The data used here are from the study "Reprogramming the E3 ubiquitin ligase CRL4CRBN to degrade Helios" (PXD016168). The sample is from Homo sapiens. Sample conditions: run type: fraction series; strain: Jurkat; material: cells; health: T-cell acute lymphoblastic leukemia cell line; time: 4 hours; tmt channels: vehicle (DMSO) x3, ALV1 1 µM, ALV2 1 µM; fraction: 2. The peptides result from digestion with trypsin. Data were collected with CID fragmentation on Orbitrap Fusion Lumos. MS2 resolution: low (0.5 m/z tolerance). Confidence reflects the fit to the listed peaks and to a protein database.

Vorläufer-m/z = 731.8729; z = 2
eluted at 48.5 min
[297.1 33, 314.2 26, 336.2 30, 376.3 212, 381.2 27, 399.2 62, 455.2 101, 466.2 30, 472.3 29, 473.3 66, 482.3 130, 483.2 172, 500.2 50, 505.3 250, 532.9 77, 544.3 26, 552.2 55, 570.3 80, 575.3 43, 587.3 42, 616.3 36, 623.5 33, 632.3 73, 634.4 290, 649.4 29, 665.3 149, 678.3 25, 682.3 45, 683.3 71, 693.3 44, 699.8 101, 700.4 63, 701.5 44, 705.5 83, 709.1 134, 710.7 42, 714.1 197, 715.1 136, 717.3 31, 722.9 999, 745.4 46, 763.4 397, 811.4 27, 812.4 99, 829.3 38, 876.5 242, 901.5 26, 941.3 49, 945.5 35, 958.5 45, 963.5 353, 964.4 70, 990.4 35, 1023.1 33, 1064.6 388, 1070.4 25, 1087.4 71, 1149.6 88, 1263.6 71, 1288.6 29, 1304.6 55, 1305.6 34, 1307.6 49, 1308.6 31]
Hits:
1. QANWSLEEEK[TMT6plex] (0.99)
Molecular formula: C61[13C]4H100N15[15N]O22
Calculated monoisotopic mass: 1461.7303 Da
Mass error: +0.7 ppm
Bonds covered: 8 of 9
Protein: Abscission/NoCut checkpoint regulator (ZFYVE19, Q96K21)
Position in protein: 296-305
Species: Homo sapiens
Precursor neutral mass: 1461.731 Da
Order not fixed by the main ion series: Q1-A2
Assignments: p-H2O^2 722.9, y4 763.4, y6 963.5, y3 634.4, y2 505.3, y5 876.5, y1 376.3, b4-NH3 483.2, b4-H2O or y6^2 482.3, b7-NH3 812.4, y7 1149.6, b5-NH3 570.3, y8^2 632.3, y8 1263.6, b6-NH3 683.3, b9 1087.4, y6 M+1 964.4, b6 700.4, b4 500.2, b8-NH3 941.3, y4-H2O 745.4, b8 958.5, b6-H2O 682.3, y7^2 575.3, b5 587.3, b7 829.3, y3-H2O 616.3, y6-H2O 945.5, b3-NH3 297.1, a4 472.3, b7-H2O 811.4, b3 314.2, b9-NH3 1070.4